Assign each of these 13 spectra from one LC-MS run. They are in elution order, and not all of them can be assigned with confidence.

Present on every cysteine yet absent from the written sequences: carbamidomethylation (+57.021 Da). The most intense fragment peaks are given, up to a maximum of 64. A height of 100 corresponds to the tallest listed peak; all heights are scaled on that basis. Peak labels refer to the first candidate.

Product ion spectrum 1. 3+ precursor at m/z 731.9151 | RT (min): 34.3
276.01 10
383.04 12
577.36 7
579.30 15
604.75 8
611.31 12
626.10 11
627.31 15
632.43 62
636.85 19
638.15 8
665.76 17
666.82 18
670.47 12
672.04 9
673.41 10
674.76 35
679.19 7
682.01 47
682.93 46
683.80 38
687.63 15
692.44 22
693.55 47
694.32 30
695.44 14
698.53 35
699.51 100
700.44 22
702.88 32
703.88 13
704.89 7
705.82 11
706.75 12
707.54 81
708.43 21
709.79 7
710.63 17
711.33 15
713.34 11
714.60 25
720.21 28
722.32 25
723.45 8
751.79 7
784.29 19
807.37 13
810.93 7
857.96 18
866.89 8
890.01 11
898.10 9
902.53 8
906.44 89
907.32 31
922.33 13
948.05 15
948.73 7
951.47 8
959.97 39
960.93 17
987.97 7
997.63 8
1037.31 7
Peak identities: 276.01: y2, 577.36: y5, 692.44: y6, 807.37: y7, 922.33: y8, 1037.31: y9, 698.53: y12(2+), 784.29: y14(2+), 906.44: y16(2+), 604.75: y16(3+), 383.04: b3, 627.31: b5, 579.30: b10(2+), 636.85: b11(2+), 751.79: b13(2+), 866.89: b15(2+), 902.53: b16(2+), 959.97: b17(2+), 948.05: y17-H3PO4(2+), 987.97: y17-H2O(2+), 702.88: b13-H3PO4(2+) or y18(3+), 857.96: y15(2+) or b15-H2O(2+), 699.51: precursor-H3PO4(3+)
Putative peptide: SNT[+79.9663]PM[+15.9949]GDKDDDDDDDADEK [0.60] or S[+79.9663]NTPM[+15.9949]GDKDDDDDDDADEK [0.40]
These differ only in where the modification sits.
Source protein: E3 ubiquitin-protein ligase UBR4 (Ubr4, A2AN08)

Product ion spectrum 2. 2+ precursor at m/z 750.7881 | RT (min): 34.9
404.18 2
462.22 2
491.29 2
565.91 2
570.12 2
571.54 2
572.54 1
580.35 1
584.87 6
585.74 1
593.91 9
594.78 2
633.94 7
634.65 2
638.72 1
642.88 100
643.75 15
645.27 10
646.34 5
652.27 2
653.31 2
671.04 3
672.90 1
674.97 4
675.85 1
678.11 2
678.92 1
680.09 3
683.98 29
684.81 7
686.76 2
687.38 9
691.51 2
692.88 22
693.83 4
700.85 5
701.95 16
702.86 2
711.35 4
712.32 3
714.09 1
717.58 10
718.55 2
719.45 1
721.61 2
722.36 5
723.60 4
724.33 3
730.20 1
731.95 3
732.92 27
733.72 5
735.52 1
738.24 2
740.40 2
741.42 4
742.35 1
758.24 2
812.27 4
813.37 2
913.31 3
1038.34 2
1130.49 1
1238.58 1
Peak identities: 645.27: y6, 812.27: y7, 913.31: y8, 565.91: y10(2+), 642.88: y12(2+), 593.91: y12-H3PO4(2+), 570.12: b6-H2O, 758.24: b8-H3PO4, 701.95: precursor-H3PO4(2+), 646.34: y6 M+1, 813.37: y7 M+1
Putative peptide: ESPGGCTS[+79.9663]PGSQEK [0.95]
Backbone bonds with an ion: 5 of 13
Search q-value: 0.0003
Source protein: Microtubule-associated protein 9 (Map9, Q3TRR0)

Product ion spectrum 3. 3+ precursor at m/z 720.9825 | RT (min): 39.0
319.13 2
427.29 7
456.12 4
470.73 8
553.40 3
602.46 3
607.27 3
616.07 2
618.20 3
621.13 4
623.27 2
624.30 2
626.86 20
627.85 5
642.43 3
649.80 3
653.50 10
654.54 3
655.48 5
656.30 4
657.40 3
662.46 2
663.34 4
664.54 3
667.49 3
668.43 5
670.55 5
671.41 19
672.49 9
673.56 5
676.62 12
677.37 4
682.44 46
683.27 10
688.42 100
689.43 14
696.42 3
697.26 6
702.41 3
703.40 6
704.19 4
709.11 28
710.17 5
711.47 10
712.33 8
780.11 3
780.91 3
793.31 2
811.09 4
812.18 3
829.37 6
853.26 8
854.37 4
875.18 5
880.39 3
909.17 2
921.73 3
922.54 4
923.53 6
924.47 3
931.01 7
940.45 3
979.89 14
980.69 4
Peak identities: 319.13: y3, 642.43: y6, 940.45: y9, 626.86: y12(2+), 979.89: y18(2+), 682.44: y19(3+), 711.47: b14-H3PO4(2+), 688.42: precursor-H3PO4(3+)
Putative peptide: DSLSTHTS[+79.9663]PSQSPNSVHGSR [0.75] or DSLSTHT[+79.9663]SPSQSPNSVHGSR [0.10]
These differ only in where the modification sits.
Source protein: Rabenosyn-5 (Rbsn, Q80Y56)

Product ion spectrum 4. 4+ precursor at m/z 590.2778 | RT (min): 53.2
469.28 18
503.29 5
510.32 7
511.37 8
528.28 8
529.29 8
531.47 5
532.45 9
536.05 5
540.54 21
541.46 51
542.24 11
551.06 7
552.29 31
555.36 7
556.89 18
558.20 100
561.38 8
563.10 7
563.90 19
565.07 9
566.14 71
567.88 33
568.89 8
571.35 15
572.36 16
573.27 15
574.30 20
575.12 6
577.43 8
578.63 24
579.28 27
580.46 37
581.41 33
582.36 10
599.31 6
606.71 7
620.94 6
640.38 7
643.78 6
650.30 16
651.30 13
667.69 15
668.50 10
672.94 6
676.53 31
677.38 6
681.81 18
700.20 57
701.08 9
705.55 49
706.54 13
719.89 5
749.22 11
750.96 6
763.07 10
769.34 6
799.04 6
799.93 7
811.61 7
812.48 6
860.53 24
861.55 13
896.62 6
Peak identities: 469.28: y4, 540.54: y5, 567.88: y11(2+), 676.53: y18(3+), 700.20: y19(3+), 860.53: b15(2+), 563.90: b10-H3PO4(2+), 896.62: b17-H3PO4(2+), 705.55: b20-H3PO4(3+), 566.14: precursor-H3PO4(4+)
Putative peptide: IM[+15.9949]APPERDMS[+79.9663]PPEGDVAPPKK [0.50] or IMAPPERDM[+15.9949]S[+79.9663]PPEGDVAPPKK [0.45]
These differ only in where the modification sits.
Source protein: Capping protein inhibiting regulator of actin like (Cracdl, E9Q3M9)

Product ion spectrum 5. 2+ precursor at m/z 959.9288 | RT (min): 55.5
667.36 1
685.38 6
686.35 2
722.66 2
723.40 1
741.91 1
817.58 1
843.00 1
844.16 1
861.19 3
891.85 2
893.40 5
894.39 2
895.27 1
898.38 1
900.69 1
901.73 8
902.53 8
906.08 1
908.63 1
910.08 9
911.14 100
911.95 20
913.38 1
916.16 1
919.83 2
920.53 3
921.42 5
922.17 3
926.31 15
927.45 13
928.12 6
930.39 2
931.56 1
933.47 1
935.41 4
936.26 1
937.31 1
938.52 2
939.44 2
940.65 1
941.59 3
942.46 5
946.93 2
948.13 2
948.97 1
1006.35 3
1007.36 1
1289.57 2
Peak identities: 685.38: y6, 1006.35: y9, 911.14: precursor-H3PO4(2+), 686.35: y6 M+1, 1007.36: y9 M+1
Putative peptide: [+42.0106]-MEIQSGPQPGS[+79.9663]PGRAER [0.60]

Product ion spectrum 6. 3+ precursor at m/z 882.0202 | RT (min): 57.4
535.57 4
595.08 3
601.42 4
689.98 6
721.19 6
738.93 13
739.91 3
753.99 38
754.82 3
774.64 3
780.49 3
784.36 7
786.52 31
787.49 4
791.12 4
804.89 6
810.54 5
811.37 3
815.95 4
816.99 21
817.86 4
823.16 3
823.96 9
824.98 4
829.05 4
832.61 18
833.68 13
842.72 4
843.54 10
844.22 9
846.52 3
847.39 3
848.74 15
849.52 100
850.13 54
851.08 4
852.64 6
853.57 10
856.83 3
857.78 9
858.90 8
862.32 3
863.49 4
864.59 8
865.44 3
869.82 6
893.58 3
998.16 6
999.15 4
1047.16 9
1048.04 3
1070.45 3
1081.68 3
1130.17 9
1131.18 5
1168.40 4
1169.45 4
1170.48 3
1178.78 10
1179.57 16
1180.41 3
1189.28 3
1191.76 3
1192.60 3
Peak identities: 1168.40: y10, 823.96: y14(2+), 1047.16: y18(2+), 1178.78: y20(2+), 786.52: y20(3+), 738.93: b13(2+), 1070.45: y10-H3PO4, 832.61: y15-H3PO4(2+), 689.98: b13-H3PO4(2+), 844.22: b16-H3PO4(2+), 753.99: y19(3+) or y20-H3PO4(3+), 1130.17: y20-H3PO4(2+) or y19(2+), 849.52: precursor-H3PO4(3+), 1169.45: y10 M+1
Putative peptide: TGEPS[+79.9663]PPHDVLHEPPDTVS[+79.9663]DDDK [0.75] or TGEPS[+79.9663]PPHDVLHEPPDT[+79.9663]VSDDDK [0.20]
These differ only in where the modification sits.
Source protein: RalA-binding protein 1 (Ralbp1, Q62172)

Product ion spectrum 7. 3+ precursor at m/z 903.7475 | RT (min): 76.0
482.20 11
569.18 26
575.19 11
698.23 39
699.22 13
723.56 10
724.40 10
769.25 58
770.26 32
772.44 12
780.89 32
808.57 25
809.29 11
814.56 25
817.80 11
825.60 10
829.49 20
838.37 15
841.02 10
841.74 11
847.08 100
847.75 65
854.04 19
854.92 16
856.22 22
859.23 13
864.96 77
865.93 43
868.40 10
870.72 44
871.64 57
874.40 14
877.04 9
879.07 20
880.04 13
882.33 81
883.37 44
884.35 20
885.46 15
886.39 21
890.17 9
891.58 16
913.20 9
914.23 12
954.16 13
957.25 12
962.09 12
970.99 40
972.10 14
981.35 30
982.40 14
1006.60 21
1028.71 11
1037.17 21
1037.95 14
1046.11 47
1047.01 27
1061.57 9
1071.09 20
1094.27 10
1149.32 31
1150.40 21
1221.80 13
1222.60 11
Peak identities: 482.20: y3, 569.18: y4, 698.23: y5, 769.25: y6, 882.33: y7, 981.35: y8, 1149.32: y10, 575.19: y10(2+), 825.60: y14(2+), 954.16: y17(2+), 1046.11: y19(2+), 847.08: y23(3+), 874.40: b9, 780.89: b15(2+), 829.49: b16(2+), 864.96: b17(2+), 970.99: b19(2+), 1006.60: b20(2+), 1071.09: b21(2+), 870.72: precursor-H3PO4(3+), 699.22: y5 M+1, 770.26: y6 M+1, 883.37: y7 M+1, 982.40: y8 M+1, 1150.40: y10 M+1
Putative peptide: LGPPSS[+79.9663]PSAADKEENPAVLAESCFR [0.75] or LGPPS[+79.9663]SPSAADKEENPAVLAESCFR [0.20]
These differ only in where the modification sits.
Source protein: Protein EFR3 homolog A (Efr3a, Q8BG67)

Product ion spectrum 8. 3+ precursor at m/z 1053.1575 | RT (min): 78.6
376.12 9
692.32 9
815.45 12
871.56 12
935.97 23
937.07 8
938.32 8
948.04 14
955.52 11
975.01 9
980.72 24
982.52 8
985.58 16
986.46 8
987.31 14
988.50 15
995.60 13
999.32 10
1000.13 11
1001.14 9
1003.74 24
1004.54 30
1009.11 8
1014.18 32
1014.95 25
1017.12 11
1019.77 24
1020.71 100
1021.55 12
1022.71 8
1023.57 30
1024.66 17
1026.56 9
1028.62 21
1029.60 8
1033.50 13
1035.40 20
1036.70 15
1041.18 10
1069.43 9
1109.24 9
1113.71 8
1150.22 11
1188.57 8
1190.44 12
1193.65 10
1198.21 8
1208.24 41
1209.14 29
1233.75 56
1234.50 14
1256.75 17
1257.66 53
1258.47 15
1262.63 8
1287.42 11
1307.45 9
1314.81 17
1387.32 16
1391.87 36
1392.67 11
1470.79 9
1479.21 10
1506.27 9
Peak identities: 376.12: y4, 815.45: y8, 982.52: y9, 1069.43: y10, 871.56: y16(2+), 935.97: y17(2+), 985.58: y18(2+), 1190.44: y22(2+), 1233.75: y23(2+), 1387.32: y26(2+), 1479.21: y28(2+), 692.32: b7, 1004.54: b10, 1188.57: b12, 1391.87: b26(2+), 1506.27: b29(2+), 1028.62: y20-H3PO4(2+), 1020.71: precursor-H3PO4(3+)
Putative peptide: TVPSPPISPQALVEGENDEQSS[+79.9663]PDQVSAAK [0.85] or TVPSPPISPQALVEGENDEQS[+79.9663]SPDQVSAAK [0.05]
These differ only in where the modification sits.
Backbone bonds with an ion: 13 of 29
Source protein: E3 ubiquitin-protein ligase UBR4 (Ubr4, A2AN08)

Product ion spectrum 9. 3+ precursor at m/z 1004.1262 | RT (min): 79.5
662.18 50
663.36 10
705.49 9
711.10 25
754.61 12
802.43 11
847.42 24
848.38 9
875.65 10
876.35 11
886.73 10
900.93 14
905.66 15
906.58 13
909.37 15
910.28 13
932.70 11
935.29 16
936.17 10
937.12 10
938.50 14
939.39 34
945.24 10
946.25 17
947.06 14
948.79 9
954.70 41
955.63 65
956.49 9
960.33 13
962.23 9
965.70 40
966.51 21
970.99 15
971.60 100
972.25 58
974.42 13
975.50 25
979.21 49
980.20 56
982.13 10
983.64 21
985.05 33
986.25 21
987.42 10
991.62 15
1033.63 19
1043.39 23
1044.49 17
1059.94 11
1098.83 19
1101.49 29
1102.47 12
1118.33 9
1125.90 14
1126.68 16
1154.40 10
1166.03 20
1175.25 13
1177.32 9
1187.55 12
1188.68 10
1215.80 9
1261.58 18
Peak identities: 662.18: y6, 847.42: y8, 946.25: y9, 1043.39: y10, 900.93: b16(2+), 971.60: precursor-H3PO4(3+), 663.36: y6 M+1, 848.38: y8 M+1, 1044.49: y10 M+1
Putative peptide: GRIPIVAQNSEEES[+79.9663]PLS[+79.9663]PVGQPMGMAR [0.45] or GRIPIVAQNS[+79.9663]EEESPLS[+79.9663]PVGQPMGMAR [0.40]
These differ only in where the modification sits.
Source protein: Protein piccolo (Pclo, Q9QYX7)

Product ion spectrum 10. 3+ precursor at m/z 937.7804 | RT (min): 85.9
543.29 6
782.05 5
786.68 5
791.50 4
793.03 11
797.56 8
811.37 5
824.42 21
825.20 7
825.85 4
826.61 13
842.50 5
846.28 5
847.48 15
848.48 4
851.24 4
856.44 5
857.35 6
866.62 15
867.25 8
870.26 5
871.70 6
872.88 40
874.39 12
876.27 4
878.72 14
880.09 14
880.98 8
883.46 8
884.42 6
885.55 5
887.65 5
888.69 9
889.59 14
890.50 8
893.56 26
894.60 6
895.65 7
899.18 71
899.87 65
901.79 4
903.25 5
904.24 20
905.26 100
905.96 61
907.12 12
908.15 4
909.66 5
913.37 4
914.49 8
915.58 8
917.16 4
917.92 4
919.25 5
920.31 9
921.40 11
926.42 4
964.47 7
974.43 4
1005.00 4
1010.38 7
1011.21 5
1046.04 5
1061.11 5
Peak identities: 904.24: y15(2+), 824.42: y21(3+), 880.09: b23(3+), 905.96: b16-H2O(2+), 793.03: b14(2+) or b7, 905.26: precursor-H3PO4(3+)
Putative peptide: S[+79.9663]SSLGNS[+79.9663]PDRGPLRPFVPEQELLR [0.25] or SS[+79.9663]SLGNS[+79.9663]PDRGPLRPFVPEQELLR [0.10] or SSS[+79.9663]LGNS[+79.9663]PDRGPLRPFVPEQELLR [0.10] or S[+79.9663]SS[+79.9663]LGNSPDRGPLRPFVPEQELLR [0.05]
These differ only in where the modification sits.

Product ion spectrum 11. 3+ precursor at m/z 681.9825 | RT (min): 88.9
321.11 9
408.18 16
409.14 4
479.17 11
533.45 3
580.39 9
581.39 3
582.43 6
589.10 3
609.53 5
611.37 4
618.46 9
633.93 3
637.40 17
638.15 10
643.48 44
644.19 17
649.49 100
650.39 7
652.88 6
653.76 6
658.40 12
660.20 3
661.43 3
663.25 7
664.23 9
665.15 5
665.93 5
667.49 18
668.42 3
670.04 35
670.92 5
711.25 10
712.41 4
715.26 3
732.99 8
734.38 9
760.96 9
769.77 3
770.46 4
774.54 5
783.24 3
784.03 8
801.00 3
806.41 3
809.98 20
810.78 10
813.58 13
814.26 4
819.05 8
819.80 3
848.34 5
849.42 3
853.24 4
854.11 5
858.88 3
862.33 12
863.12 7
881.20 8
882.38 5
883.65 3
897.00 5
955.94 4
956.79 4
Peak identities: 321.11: y3, 408.18: y4, 479.17: y5, 711.25: y7, 667.49: b13(2+), 732.99: b14(2+), 783.24: b15(2+), 819.05: b16(2+), 862.33: b17(2+), 760.96: y15-H3PO4(2+), 618.46: b13-H3PO4(2+), 658.40: b13-H2O(2+), 734.38: b15-H3PO4(2+), 769.77: b16-H3PO4(2+), 813.58: b17-H3PO4(2+), 809.98: y15(2+) or b16-H2O(2+), 649.49: precursor-H3PO4(3+), 409.14: y4 M+1, 712.41: y7 M+1
Putative peptide: SPPSGSQS[+79.9663]LLEGIMTASSSK [0.50] or SPPSGS[+79.9663]QSLLEGIMTASSSK [0.25] or S[+79.9663]PPSGSQSLLEGIMTASSSK [0.20]
These differ only in where the modification sits.
Source protein: 182 kDa tankyrase-1-binding protein (Tnks1bp1, P58871)

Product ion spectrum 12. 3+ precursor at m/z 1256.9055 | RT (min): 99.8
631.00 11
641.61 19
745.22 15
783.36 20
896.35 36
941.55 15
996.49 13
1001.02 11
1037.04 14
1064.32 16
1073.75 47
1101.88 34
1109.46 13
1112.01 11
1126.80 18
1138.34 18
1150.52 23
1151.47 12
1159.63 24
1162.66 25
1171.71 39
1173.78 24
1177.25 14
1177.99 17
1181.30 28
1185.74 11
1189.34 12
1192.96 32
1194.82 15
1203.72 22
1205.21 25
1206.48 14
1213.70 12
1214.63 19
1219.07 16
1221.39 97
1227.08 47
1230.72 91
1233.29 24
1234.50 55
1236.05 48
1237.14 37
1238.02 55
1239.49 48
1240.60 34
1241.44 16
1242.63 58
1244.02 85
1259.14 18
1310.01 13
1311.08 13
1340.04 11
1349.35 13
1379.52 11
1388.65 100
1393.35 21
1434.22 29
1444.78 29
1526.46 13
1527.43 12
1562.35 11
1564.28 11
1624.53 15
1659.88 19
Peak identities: 1150.52: y10, 1221.39: y11, 1340.04: y26(2+), 1388.65: y27(2+), 1444.78: y28(2+), 1624.53: b15, 783.36: b8-H3PO4, 896.35: b9-H3PO4, 1393.35: b28-H3PO4(2+), 1310.01: b26(2+) or b27-H3PO4(2+), 1151.47: y10 M+1
Putative peptide: EGS[+79.9663]LGDELLPLGYAEPEPQEGASAGAPS[+79.9663]PTLELASR [0.30] or EGS[+79.9663]LGDELLPLGYAEPEPQEGASAGAPSPTLELAS[+79.9663]R [0.20] or EGSLGDELLPLGYAEPEPQEGAS[+79.9663]AGAPS[+79.9663]PTLELASR [0.10] or EGSLGDELLPLGYAEPEPQEGASAGAPS[+79.9663]PTLELAS[+79.9663]R [0.10]
These differ only in where the modification sits.

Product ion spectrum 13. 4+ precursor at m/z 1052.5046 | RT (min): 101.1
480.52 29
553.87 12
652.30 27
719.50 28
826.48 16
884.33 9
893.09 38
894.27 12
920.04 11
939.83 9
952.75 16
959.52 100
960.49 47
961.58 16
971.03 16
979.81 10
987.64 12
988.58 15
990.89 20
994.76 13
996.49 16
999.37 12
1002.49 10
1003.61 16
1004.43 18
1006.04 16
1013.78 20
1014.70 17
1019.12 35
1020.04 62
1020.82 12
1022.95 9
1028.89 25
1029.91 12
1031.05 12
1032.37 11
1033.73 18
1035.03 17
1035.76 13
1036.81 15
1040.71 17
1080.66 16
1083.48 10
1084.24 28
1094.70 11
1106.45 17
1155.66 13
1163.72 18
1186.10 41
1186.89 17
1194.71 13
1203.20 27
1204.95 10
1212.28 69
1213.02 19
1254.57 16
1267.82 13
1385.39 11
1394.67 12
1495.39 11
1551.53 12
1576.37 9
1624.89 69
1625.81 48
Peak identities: 652.30: y5, 959.52: y8, 1106.45: y9, 553.87: y9(2+), 893.09: y17(2+), 826.48: b7, 1084.24: b9, 1254.57: b11, 1040.71: b19(2+), 1212.28: b22(2+), 1551.53: b30(2+), 1624.89: b31(2+), 1203.20: b22-H2O(2+), 1155.66: b21(2+) or b10, 960.49: y8 M+1
Putative peptide: SQQQKPEEEAVSSSQS[+79.9663]PTATEIPGPLGSGLM[+15.9949]PPLPFFNK [0.50] or SQQQKPEEEAVSS[+79.9663]SQSPTATEIPGPLGSGLM[+15.9949]PPLPFFNK [0.10] or SQQQKPEEEAVSSS[+79.9663]QSPTATEIPGPLGSGLM[+15.9949]PPLPFFNK [0.10] or SQQQKPEEEAVS[+79.9663]SSQSPTATEIPGPLGSGLM[+15.9949]PPLPFFNK [0.10]
These differ only in where the modification sits.
Source protein: Reticulon-1 (Rtn1, Q8K0T0)

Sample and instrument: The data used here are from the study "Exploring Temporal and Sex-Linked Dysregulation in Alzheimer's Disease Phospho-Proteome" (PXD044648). This one is from Mus musculus. Experimental condition: material: hippocampus; time: 9 months of age; extract: TiO2-enriched phosphopeptides. The sample was digested using trypsin. Spectra were acquired by CID fragmentation; the instrument was LTQ Orbitrap Elite. The fragment scans are low resolution (about ±0.5 m/z).